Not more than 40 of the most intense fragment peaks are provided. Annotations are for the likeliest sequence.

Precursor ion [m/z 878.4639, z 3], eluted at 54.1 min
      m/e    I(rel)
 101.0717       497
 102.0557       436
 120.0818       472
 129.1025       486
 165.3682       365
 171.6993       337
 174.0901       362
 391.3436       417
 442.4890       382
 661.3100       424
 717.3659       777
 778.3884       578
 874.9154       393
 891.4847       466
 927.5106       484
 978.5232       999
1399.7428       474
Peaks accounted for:
ion	m/z
y6	778.3884
y7 +L	891.4847
y8 +S	978.5232
b6	717.3659
b8 +PL	927.5106
b12	1399.7428
Q immonium	101.0717
E immonium	102.0557
F immonium	120.0818
Candidate: GRINEFPLLETEQQSLMDMLLR (prob. 0.90)
PTMs: none
Formula: C114H189N31O36S2
Theoretical neutral mass: 2632.3353 Da
Error: +13.1 ppm
Intensity explained: 62%
Cleavages seen: 6 of 21
Protein match: Uncharacterized protein (C3Y92_18460, A0A4V0YRA4)
Measured neutral mass: 2632.370 Da

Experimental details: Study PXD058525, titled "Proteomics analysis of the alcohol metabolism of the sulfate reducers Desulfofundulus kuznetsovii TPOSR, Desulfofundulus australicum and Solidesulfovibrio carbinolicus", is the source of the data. Sample conditions: material: cells; genotype: wild type; treatment: electron donor: methanol; dose: 20 mM; medium: sulfate basal medium with cobalt and vitamin B12; time: mid-exponential phase. The sample was digested using trypsin. The peptide ions were fragmented by HCD; the mass spectrometer was Orbitrap Exploris 480.